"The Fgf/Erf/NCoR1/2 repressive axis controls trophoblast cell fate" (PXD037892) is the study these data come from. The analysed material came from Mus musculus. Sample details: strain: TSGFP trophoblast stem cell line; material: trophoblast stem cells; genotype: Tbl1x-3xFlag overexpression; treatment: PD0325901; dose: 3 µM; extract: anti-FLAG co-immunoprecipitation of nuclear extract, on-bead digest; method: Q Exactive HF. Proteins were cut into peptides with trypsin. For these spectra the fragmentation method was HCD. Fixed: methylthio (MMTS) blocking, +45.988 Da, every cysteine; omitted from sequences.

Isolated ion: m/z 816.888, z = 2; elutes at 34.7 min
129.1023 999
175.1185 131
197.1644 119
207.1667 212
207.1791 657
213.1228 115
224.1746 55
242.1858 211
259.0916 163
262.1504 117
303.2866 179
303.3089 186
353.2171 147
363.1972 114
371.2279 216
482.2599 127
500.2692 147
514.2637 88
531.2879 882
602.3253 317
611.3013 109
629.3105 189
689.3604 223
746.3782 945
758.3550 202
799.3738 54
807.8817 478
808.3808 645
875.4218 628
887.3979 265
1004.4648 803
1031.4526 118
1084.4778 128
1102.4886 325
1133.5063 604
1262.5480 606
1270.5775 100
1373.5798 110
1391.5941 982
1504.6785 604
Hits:
1. KLEEEEEGSAPATSR (prob. 99%)
Modified residues: none
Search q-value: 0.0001
Organism: Mus musculus
Precursor neutral mass: 1631.761 Da
Fragment ions:
129.1023 999 ?
175.1185 131 y1
197.1644 119 ?
207.1667 212 ?
207.1791 657 ?
213.1228 115 ?
224.1746 55 b2-H2O
242.1858 211 b2
259.0916 163 EE internal
262.1504 117 y2
303.2866 179 ?
303.3089 186 ?
353.2171 147 b3-H2O
363.1972 114 y3
371.2279 216 b3
482.2599 127 b4-H2O
500.2692 147 b4
514.2637 88 y5-NH3
531.2879 882 y5
602.3253 317 y6
611.3013 109 b5-H2O
629.3105 189 b5
689.3604 223 y7
746.3782 945 y8
758.3550 202 b6
799.3738 54 ?
807.8817 478 prec-H2O++
808.3808 645 prec-NH3++
875.4218 628 y9
887.3979 265 b7
1004.4648 803 y10
1031.4526 118 b9
1084.4778 128 b10-H2O
1102.4886 325 b10
1133.5063 604 y11
1262.5480 606 y12
1270.5775 100 b12
1373.5798 110 y13-H2O
1391.5941 982 y13
1504.6785 604 y14